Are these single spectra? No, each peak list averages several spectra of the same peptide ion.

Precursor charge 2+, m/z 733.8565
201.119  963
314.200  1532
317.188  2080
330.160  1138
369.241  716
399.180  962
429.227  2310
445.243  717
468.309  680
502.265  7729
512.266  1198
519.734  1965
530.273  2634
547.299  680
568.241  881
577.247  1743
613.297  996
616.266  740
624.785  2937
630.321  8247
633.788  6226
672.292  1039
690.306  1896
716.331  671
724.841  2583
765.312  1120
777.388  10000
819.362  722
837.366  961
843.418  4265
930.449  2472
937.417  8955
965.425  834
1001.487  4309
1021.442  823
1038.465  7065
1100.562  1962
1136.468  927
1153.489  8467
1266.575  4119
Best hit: SILDTC(+57.02)FQGQAAR
Probability: 99%
Modifications: carbamidomethylation on C6 | Formula: C61H99N19O21S | Theoretical neutral mass: 1465.6984 Da | Share of listed intensity explained: 83% | Bond coverage: 9 of 12 | Order not fixed by the main ion series: S1-I2, A11-R13
Ion assignments: {"777.388": "y7", "937.417": "y8", "1153.489": "y10", "630.321": "y6", "502.265": "y5", "1038.465": "y9", "633.788": "y11++", "1266.575": "y11", "624.785": "y11-H2O++", "530.273": "b5", "724.841": "p-H2O++", "429.227": "b4", "317.188": "y3", "519.734": "y9++", "690.306": "b6", "577.247": "y10++", "314.200": "b3", "512.266": "b5-H2O", "330.160": "internal LDT", "672.292": "b6-H2O", "613.297": "y6-NH3", "201.119": "b2", "837.366": "b7", "1136.468": "y10-NH3", "568.241": "y10-H2O++", "965.425": "b8", "1021.442": "y9-NH3", "819.362": "b7-H2O", "445.243": "y4"}

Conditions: Species sampled: Zea mays. Ions fragmented via CID.